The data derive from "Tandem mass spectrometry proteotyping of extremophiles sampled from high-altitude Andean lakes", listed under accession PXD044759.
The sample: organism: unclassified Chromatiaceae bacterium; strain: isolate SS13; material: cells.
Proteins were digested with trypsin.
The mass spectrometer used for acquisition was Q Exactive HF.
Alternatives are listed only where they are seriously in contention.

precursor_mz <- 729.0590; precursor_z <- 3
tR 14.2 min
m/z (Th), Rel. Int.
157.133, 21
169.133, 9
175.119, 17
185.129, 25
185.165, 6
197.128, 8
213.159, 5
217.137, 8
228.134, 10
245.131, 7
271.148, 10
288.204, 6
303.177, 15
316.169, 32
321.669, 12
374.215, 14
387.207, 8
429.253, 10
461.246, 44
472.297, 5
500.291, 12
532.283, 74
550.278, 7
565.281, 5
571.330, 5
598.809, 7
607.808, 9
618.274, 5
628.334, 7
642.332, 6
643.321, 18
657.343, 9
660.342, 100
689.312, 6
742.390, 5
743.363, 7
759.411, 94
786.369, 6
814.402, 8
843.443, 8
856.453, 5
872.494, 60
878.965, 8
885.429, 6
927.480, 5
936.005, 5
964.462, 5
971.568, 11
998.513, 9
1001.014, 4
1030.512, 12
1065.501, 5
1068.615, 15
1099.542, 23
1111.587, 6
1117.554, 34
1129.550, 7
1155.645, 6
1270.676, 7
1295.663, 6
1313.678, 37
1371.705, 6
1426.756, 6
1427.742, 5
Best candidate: AIMLAADKTDSPVIVQASAGAR (0.99)
Precursor mass error: -1.0 ppm
Share of listed intensity explained: 85%
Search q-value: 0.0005
Precursor neutral mass: 2184.155 Da
Fragment ions: a2 at 157.13, internal PV-CO at 169.13, y1 at 175.12, b2 at 185.13, internal VI-CO at 185.17, internal PV at 197.13, internal VI at 213.16, internal IM-CO at 217.14, internal VQ at 228.13, internal IM at 245.13, y3 at 303.18, b3 at 316.17, y7-H2O 2+ at 321.67, y4 at 374.22, internal MLAA at 387.21, b4 at 429.25, y5 at 461.25, a5 at 472.30, b5 at 500.29, y6 at 532.28, b11-H2O 2+ at 550.28, b6 at 571.33, b12-H2O 2+ at 598.81, b12 2+ at 607.81, y7-H2O at 642.33, y7-NH3 at 643.32, b13 2+ at 657.34, y7 at 660.34, y8-NH3 at 742.39, y8 at 759.41, y17 2+ at 843.44, y9 at 872.49, y18 2+ at 878.97, y10 at 971.57, y11 at 1068.62, b11-H2O at 1099.54, b11 at 1117.55, y12 at 1155.65, y13 at 1270.68, b13-H2O at 1295.66, b13 at 1313.68, b14 at 1426.76